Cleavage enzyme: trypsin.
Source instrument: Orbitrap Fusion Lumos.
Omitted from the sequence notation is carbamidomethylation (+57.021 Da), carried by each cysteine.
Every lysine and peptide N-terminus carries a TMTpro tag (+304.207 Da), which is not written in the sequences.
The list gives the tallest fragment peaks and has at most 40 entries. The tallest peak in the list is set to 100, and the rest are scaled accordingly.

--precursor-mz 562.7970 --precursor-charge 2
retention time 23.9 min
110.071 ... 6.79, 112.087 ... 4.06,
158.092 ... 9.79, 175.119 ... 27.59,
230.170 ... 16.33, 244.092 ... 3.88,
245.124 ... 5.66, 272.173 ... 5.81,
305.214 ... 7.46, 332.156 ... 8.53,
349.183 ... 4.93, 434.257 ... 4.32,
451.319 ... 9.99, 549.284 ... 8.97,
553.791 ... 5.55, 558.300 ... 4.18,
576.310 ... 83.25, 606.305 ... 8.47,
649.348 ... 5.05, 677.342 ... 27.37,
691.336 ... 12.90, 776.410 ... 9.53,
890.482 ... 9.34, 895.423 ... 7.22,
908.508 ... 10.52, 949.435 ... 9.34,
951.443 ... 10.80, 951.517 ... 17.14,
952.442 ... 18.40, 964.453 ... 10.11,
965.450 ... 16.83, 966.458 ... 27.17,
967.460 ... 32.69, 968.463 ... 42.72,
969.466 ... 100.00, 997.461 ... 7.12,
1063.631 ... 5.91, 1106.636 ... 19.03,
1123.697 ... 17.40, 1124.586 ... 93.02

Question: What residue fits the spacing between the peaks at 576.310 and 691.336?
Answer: Difference 115.026, in line with aspartate (D) (residue mass 115.027).

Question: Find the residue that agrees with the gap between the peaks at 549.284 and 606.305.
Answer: Gap of 57.021 observed, consistent with residue mass 57.021 for glycine (G).

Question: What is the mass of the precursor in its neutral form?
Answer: (m/z − 1.00728) × 2 = 1123.579 Da.

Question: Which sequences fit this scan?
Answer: EDGAVSSR, 99%

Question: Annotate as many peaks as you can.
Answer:
1124.586 → precursor
576.310 → y6
175.119 → y1
677.342 → b4
691.336 → y7
158.092 → y1-NH3
776.410 → b5
549.284 → b2
332.156 → y3-NH3
606.305 → b3
305.214 → intact tag
245.124 → y2-NH3
553.791 → precursor-H2O++
649.348 → a4
349.183 → y3
434.257 → b1
558.300 → y6-H2O
112.087 → immonium R-NH3
244.092 → int(DGA)

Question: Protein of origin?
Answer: Mesoderm induction early response protein 1 (Mier1, Q5UAK0), residues 392 to 399.

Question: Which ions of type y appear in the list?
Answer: y1, y3, y6 and y7.

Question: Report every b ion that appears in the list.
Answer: b1, b2, b3, b4 and b5.

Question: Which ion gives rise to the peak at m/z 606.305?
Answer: The identity of the m/z 606.305 peak is b3: the first 3 residues (EDG), charge 1+.